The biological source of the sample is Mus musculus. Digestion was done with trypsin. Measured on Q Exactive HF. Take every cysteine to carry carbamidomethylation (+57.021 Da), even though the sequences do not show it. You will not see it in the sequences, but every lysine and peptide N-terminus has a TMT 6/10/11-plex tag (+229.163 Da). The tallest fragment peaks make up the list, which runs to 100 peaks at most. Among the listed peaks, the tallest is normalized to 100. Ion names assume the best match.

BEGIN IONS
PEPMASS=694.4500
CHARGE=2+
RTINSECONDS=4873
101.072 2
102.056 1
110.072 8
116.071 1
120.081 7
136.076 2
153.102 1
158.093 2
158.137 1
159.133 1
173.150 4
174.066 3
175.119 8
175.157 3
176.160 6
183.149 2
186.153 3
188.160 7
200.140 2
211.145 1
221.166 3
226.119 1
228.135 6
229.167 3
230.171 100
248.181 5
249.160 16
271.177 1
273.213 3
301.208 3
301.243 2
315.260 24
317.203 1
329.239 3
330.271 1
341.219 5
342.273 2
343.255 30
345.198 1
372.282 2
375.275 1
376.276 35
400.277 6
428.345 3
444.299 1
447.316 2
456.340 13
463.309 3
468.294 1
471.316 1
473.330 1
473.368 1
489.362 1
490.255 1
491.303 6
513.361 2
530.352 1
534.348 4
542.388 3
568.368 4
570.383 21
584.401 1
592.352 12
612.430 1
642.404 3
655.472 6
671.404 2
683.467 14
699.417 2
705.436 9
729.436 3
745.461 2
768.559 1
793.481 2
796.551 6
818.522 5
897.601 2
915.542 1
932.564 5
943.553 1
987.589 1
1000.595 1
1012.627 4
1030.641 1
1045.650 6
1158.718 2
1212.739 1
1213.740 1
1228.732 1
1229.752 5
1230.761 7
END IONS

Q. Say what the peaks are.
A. y1 +K = 376.276, y2 +D = 491.303, y3 +T = 592.352, y4 +L = 705.436, y5 +L = 818.522, y6 +N = 932.564, y7 +I = 1045.650, b1 +I = 343.255, b2 +I = 456.340, b3 +N = 570.383, b4 +L = 683.467, b5 +L = 796.551, b6 +T = 897.601, b7 +D = 1012.627, y6-NH3 = 915.542, a1 = 315.260, a2 = 428.345, a3 = 542.388, a4 = 655.472, a5 = 768.559, internal INL = 341.219, whole tag = 230.171

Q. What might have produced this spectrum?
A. IINLLTDK
Confidence in the match: almost certain

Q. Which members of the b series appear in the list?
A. b1, b2, b3, b4, b5, b6 and b7.

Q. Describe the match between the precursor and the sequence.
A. Taking 694.4499 as the calculated m/z, the error equals +0.2 ppm.

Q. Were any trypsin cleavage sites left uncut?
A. Missed sites: 0.